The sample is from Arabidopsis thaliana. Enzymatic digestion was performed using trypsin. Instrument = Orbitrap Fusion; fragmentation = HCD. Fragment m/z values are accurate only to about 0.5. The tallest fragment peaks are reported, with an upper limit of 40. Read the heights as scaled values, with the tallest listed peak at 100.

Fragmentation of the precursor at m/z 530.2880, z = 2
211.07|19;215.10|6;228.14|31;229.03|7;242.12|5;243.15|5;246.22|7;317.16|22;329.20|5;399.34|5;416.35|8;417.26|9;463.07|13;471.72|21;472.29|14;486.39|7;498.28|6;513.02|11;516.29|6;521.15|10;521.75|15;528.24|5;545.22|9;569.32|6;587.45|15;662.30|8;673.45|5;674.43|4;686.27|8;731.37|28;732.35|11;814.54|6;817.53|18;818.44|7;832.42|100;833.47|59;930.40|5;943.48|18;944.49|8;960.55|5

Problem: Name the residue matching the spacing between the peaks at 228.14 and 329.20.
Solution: The peaks are 101.06 apart, matching threonine (T) with residue mass 101.05.

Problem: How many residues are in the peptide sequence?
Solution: It has 10 residues.

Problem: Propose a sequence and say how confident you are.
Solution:
1) VQTGEEVAVK (very strong, 99%)

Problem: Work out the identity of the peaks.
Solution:
  211.07 b_2-NH3
  228.14 b_2
  246.22 y_2
  317.16 y_3
  329.20 b_3
  399.34 y_4-NH3
  416.35 y_4
  471.72 y_9-H2O++
  498.28 b_5-NH3
  521.15 parent-H2O++
  528.24 y_5-NH3
  545.22 y_5
  731.37 y_7
  732.35 y_7 13C
  832.42 y_8
  833.47 y_8 13C
  943.48 y_9-NH3
  944.49 y_9-NH3 13C
  960.55 y_9

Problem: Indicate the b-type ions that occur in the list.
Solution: b2 and b3.